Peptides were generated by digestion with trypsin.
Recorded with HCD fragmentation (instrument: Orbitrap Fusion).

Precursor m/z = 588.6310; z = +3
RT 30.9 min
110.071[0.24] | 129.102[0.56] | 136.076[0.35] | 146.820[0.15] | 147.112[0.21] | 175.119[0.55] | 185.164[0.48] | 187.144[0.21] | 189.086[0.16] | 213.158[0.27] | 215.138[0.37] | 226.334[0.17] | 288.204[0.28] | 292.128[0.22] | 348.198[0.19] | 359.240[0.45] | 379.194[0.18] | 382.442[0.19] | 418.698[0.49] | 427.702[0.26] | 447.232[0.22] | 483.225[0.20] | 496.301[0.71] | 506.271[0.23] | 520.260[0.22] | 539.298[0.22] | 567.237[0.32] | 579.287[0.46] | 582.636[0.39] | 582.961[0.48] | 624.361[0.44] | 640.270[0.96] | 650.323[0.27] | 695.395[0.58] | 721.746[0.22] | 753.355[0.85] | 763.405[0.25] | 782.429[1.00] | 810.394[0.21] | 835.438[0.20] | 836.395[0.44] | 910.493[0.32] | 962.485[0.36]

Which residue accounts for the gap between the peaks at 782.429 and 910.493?
A gap of 128.064 fits glutamine (Q), residue mass 128.059.

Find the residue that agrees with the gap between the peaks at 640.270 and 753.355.
The interval measures 113.085 and matches leucine or isoleucine (L/I), residue mass 113.084.

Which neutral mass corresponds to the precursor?
1762.871 Da, i.e. (m/z − 1.00728) × 3.

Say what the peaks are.
175.119 is y_1 | 288.204 is y_2 | 359.240 is y_3 | 496.301 is y_4 | 624.361 is y_5 | 695.395 is y_6 | 348.198 is y_6++ | 782.429 is y_7 | 910.493 is y_8 | 506.271 is y_9++ | 640.270 is b_5 | 753.355 is b_6 | 427.702 is b_7++ | 447.232 is y_8-NH3++ | 836.395 is b_7-H2O | 418.698 is b_7-H2O++ | 483.225 is b_8-NH3++ | 582.636 is p-H2O+++ | 582.961 is p-NH3+++ | 187.144 is int. IT-CO | 215.138 is int. IT | 110.071 is immonium H

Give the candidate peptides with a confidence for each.
(-17.03)-QQREDITQSAQHALR [99%]

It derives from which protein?
Interleukin enhancer-binding factor 3 (ILF3, Q12906), residues 309 to 323.